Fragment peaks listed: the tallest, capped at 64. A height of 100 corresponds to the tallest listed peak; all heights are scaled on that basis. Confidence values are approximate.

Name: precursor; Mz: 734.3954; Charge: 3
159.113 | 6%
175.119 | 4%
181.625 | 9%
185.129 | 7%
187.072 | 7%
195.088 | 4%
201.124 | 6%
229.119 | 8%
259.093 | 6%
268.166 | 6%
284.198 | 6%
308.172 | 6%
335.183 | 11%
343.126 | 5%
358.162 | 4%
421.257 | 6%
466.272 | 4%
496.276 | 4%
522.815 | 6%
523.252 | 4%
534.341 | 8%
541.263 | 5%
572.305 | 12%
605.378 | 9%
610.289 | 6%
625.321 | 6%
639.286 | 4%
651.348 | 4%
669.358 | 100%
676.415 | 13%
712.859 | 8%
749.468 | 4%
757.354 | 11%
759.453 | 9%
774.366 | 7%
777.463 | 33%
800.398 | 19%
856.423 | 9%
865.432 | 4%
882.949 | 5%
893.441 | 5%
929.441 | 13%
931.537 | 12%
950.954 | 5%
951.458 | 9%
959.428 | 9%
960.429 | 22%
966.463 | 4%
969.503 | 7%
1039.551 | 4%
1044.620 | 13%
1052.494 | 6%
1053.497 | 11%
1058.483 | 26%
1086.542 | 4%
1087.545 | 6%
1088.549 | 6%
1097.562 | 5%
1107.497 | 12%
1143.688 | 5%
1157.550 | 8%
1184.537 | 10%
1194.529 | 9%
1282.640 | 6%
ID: GHLLLAATPGLVEEMPPAQEK
Posterior probability: 99%
Chemical formula: C98H161N25O30S
Monoisotopic mass: 2200.1562 Da
Precursor mass error: +3.7 ppm
Bond coverage: 14 of 20
Fragment annotation: y5+ 572.305 | y6+ 669.358 | y6++ 335.183 | y7+ 800.398 | y8+ 929.441 | y9+ 1058.483 | y10+ 1157.550 | y13++ 712.859 | b2+ 195.088 | b3+ 308.172 | b4+ 421.257 | b5+ 534.341 | b6+ 605.378 | b7+ 676.415 | b8+ 777.463 | b10+ 931.537 | b10++ 466.272 | b11+ 1044.620 | b11++ 522.815 | b12+ 1143.688 | y6-H2O+ 651.348 | b8-H2O+ 759.453 | a8+ 749.468 | int(LA) 185.129 | int(VE-CO) 201.124 | int(VE) 229.119 | int(EE) 259.093 | int(PGL) 268.166 | int(VEE) 358.162 | int(PGLVE) 496.276 | int(PPAQE) 523.252 | int(PGLVEE) 625.321

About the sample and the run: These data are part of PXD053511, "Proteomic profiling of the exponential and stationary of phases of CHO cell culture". The sample under study is from Cricetulus griseus. A non-antibody-producing CHO-K1GS cell line was grown in shake flasks to compare the proteome of exponential and stationary growth phases. Cells were harvested at 96 h (exponential, n = 4 flasks) and at 168 h (stationary, n = 4 flasks) after seeding. Experimental condition: strain: CHO-K1GS (non-antibody producing); material: cell pellet; medium: CD FortiCHO with 4 mM L-glutamine; treatment: cycloheximide before harvest; dose: 100 µg/ml for 5 min; time: 96 h (exponential phase). enzyme=trypsin. Run on Orbitrap Eclipse, fragmented with HCD.